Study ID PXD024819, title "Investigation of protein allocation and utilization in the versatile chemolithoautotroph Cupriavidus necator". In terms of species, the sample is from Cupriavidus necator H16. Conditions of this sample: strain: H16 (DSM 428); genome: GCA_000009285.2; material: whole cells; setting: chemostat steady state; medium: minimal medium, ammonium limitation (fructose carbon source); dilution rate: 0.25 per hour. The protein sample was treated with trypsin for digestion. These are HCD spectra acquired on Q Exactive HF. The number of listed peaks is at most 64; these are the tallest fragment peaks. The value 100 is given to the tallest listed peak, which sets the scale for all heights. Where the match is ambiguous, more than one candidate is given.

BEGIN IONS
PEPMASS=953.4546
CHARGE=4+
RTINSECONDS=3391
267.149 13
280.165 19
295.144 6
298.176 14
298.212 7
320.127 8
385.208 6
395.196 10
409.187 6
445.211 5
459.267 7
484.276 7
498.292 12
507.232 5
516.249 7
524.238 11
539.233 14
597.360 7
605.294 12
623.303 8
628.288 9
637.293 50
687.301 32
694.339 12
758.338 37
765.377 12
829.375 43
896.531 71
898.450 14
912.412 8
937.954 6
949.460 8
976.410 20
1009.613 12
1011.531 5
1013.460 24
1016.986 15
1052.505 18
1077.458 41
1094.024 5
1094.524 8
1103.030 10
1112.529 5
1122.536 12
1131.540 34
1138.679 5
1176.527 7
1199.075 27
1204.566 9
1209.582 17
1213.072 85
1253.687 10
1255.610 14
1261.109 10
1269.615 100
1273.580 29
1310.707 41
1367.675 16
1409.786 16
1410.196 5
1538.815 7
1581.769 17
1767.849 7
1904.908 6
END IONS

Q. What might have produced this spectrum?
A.
1. FFNFLSRPEIQSDWHQATGYLPVTM[Oxidation]AAYEM[Oxidation]TK (prob. 0.99)

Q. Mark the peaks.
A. 267.149 a2; 280.165 int(PVT-H2O); 295.144 b2; 298.176 int(PVT); 320.127 int(TM[Oxidation]A); 395.196 y3; 409.187 b3; 445.211 int(PVTM[Oxidation]); 507.232 y9-CH4SO²⁺; 516.249 int(PVTM[Oxidation]A); 524.238 y4; 539.233 y9²⁺; 605.294 y11-CH4SO²⁺; 623.303 y5-CH4SO; 628.288 y11-H2O²⁺; 637.293 y11²⁺; 687.301 y5; 694.339 y6-CH4SO; 758.338 y6; 765.377 y7-CH4SO; 829.375 y7; 912.412 y8-CH4SO; 976.410 y8; 1013.460 y9-CH4SO; 1016.986 b16²⁺; 1052.505 b17²⁺; 1077.458 y9; 1094.024 b18-H2O²⁺; 1094.524 b18-NH3²⁺; 1103.030 b18²⁺; 1112.529 y10-CH4SO; 1122.536 b19-H2O²⁺; 1131.540 b19²⁺; 1176.527 y10; 1204.566 b20-NH3²⁺; 1209.582 y11-CH4SO; 1213.072 b20²⁺; 1261.109 b21-NH3²⁺; 1269.615 b21²⁺; 1273.580 y11; 1367.675 b23²⁺; 1581.769 b13; 1767.849 b14; 1904.908 b15
Likely interfering peptide: AIIAEVGDEIPVQLGGGIR (2+, m/z 954.03): 298.212 b3; 459.267 y5; 498.292 b5; 597.360 b6; 896.531 y9; 898.450 b9; 1009.613 y10; 1011.531 b10; 1253.687 y12; 1310.707 y13; 1538.815 y15